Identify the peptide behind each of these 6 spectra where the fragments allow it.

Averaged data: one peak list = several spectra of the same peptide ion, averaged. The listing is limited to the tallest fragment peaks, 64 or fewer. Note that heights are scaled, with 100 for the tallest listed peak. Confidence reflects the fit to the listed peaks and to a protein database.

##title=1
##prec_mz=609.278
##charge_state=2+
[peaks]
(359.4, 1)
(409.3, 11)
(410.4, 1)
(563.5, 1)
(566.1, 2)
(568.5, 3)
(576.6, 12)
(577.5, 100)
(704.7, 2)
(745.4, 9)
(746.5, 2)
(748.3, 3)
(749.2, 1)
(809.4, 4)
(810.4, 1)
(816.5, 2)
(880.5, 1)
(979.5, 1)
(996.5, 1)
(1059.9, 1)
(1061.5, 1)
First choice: (tmt)-EM(ox)GMDAYR (moderate, 70%); (tmt)-EMGM(ox)DAYR (very weak, 20%)
Too few site-determining ions to place the modification firmly.
Fragment assignments for the first candidate:
m/z 409.3: y3
m/z 410.4: y3 isotope
m/z 809.4: b5
m/z 810.4: b5 isotope
m/z 880.5: b6

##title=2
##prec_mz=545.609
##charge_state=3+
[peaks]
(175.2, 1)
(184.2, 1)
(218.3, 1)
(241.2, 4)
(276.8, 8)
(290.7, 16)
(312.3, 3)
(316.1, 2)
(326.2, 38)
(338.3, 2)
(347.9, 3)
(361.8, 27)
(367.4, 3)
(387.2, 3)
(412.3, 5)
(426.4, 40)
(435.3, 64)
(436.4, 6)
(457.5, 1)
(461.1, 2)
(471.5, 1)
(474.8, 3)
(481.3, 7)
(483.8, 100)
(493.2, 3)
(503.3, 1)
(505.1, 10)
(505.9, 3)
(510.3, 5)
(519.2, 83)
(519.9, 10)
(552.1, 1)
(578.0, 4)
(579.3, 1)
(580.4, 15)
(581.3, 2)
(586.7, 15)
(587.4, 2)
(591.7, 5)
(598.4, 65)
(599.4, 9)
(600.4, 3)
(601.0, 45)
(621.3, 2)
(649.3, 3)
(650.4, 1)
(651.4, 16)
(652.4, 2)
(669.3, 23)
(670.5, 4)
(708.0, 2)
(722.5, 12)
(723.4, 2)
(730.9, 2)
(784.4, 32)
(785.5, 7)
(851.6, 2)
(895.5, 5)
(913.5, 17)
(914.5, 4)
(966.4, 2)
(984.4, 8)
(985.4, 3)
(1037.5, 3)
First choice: (tmt)-HGGVAAEDAYPYR (very strong, 99%)
Fragment assignments:
m/z 175.2: y1
m/z 241.2: b3++
m/z 290.7: b4++
m/z 326.2: b5++
m/z 361.8: b6++
m/z 426.4: b7++
m/z 435.3: y3
m/z 436.4: y3 isotope
m/z 474.8: b8-H2O++
m/z 481.3: b3
m/z 483.8: b8++
m/z 510.3: b9-H2O++
m/z 519.2: b9++
m/z 578.0: y10++
m/z 580.4: b4
m/z 598.4: y4
m/z 599.4: y4 isotope
m/z 601.0: b10++
m/z 649.3: b11++
m/z 651.4: b5
m/z 652.4: b5 isotope
m/z 669.3: y5
m/z 722.5: b6
m/z 723.4: b6 isotope
m/z 730.9: b12++
m/z 784.4: y6
m/z 785.5: y6 isotope
m/z 851.6: b7
m/z 895.5: y7-H2O
m/z 913.5: y7
m/z 914.5: y7 isotope
m/z 984.4: y8
m/z 985.4: y8 isotope

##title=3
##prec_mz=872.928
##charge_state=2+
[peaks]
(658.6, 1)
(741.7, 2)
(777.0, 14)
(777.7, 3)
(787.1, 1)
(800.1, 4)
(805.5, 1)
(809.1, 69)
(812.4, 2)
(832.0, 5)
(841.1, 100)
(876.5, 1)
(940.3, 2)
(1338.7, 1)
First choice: (tmt)-LTLTM(ox)PASM(ox)SM(ox)ER (weak, 60%); something unlisted (weak, 40%)
Fragment assignments:
m/z 658.6: b4
m/z 777.7: a5
m/z 805.5: b5
m/z 940.3: y8

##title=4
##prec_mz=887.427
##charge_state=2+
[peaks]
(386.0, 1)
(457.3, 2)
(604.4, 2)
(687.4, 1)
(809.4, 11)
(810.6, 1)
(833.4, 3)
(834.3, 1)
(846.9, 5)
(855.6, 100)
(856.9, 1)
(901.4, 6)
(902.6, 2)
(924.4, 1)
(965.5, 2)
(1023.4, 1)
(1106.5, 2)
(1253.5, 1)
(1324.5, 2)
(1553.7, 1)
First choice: (tmt)-GVAFM(ox)VDNC(cam)STTAR (strong, 90%)
Fragment assignments:
m/z 457.3: b3
m/z 604.4: b4
m/z 809.4: y7
m/z 810.6: y7 isotope
m/z 833.4: b6-NH3
m/z 834.3: b6-NH3 isotope
m/z 965.5: b7

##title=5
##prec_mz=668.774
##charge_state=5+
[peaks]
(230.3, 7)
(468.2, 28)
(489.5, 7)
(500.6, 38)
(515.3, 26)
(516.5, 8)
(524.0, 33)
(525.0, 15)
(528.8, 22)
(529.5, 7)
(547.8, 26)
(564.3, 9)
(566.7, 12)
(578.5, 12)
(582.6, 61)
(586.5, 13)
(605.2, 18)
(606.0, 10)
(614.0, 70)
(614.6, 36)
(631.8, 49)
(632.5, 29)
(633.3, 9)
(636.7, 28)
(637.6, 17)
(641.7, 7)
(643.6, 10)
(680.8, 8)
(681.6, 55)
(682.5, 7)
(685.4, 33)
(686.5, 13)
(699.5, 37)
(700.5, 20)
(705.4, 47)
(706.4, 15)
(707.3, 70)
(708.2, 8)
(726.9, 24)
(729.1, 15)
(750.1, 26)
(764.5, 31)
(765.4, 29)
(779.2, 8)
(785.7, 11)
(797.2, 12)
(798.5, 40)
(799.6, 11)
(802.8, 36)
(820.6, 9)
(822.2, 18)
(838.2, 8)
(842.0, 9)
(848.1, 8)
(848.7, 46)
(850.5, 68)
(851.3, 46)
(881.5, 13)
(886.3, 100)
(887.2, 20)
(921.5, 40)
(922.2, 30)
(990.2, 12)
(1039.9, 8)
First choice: (tmt)-LGDAVLHIDVVHAAGDDADAVK(tmt)PLVGSAR (very strong, 99%)
Fragment assignments:
m/z 468.2: b7++
m/z 489.5: y5
m/z 515.3: b3
m/z 516.5: b3 isotope
m/z 528.8: y8++
m/z 578.5: y9++
m/z 582.6: b9++
m/z 586.5: b4
m/z 614.0: y10++
m/z 631.8: b10++
m/z 643.6: b17+++
m/z 681.6: b11++
m/z 685.4: b5
m/z 686.5: b5 isotope
m/z 699.5: y7
m/z 700.5: y7 isotope
m/z 705.4: b19+++
m/z 750.1: b12++
m/z 764.5: y13++
m/z 785.7: b13++
m/z 798.5: b6
m/z 799.6: b6 isotope
m/z 802.8: y22+++
m/z 822.2: y14++
m/z 850.5: y15++
m/z 881.5: b22+++
m/z 886.3: y16++
m/z 921.5: y17++
m/z 990.2: y18++
m/z 1039.9: y19++

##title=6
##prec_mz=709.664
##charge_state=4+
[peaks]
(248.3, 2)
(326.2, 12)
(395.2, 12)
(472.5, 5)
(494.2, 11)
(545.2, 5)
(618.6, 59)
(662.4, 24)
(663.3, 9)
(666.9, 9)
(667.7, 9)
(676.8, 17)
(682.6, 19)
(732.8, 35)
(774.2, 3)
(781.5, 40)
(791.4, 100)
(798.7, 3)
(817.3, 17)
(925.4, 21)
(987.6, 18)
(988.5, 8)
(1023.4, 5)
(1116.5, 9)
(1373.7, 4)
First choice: (tmt)-LYGVEPVESAVLNGGK(tmt)PGPHK(tmt) (strong, 90%)
Fragment assignments:
m/z 494.2: b7++
m/z 618.6: y8++
m/z 662.4: b4
m/z 663.3: b4 isotope
m/z 676.8: y16-H2O+++ or y16-NH3+++
m/z 682.6: y16+++
m/z 781.5: y11++
m/z 791.4: b5
m/z 817.3: y12++
m/z 925.4: y14++
m/z 987.6: b7
m/z 988.5: b7 isotope
m/z 1023.4: y16++
m/z 1116.5: b8
m/z 1373.7: b11

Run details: The biological material was derived from Zea mays. Acquired with CID fragmentation. Fragments were measured at unit resolution, so match them within 0.5 m/z.